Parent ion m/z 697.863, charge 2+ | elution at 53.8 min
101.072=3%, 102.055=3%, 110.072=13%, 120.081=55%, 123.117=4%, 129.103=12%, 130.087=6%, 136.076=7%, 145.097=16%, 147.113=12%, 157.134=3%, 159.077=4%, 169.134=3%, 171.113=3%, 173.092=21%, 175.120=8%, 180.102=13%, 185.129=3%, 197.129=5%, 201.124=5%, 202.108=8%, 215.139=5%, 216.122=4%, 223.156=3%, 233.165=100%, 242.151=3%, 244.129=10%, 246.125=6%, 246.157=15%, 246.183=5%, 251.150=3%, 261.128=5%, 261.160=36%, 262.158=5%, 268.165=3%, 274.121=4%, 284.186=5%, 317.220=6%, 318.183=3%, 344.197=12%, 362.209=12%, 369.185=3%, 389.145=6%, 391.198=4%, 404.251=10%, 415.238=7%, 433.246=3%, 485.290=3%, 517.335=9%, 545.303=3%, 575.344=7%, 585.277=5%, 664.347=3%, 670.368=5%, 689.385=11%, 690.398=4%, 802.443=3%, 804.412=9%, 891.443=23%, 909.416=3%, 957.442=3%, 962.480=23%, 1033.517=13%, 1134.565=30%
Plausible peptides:
1) FITAASDGDLSAVK, 99%
Modified residues: none; Backbone bonds with an ion: 11 of 13; Source protein: Ankyrin repeat protein (Esi_0171_0041, D7FMW2); Location: 172-185; Taxon: Ectocarpus siliculosus; Order not fixed by the main ion series: F1-I2, G8-D9
Peak assignments: 120.081 -> F immonium, 129.103 -> y1-18, 130.087 -> y1-17, 145.097 -> internal-TA-28, 147.113 -> y1, 159.077 -> internal-AS, 171.113 -> internal-AV, 173.092 -> internal-TA, 197.129 -> internal-IT-18, 201.124 -> internal-LS, 215.139 -> internal-IT, 233.165 -> a2, 244.129 -> internal-TAA, 246.183 -> y2, 261.160 -> b2, 317.220 -> y3, 344.197 -> b3-18, 362.209 -> b3, 404.251 -> y4, 415.238 -> b4-18, 433.246 -> b4, 517.335 -> y5, 689.385 -> y7, 804.412 -> y8, 891.443 -> y9, 962.480 -> y10, 1033.517 -> y11, 1134.565 -> y12

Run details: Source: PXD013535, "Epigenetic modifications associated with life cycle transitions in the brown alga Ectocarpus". The sample was sourced from Ectocarpus siliculosus. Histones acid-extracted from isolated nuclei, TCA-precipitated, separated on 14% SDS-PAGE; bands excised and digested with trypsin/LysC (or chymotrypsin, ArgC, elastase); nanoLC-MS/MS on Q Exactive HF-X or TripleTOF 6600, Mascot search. The sample: strain: Ec32; material: histones from isolated nuclei; extract: acid-extracted histones, SDS-PAGE gel band, protease digest. Digestion was done with trypsin. Mass spectrometer: Q Exactive HF-X. Fragmentation method: HCD.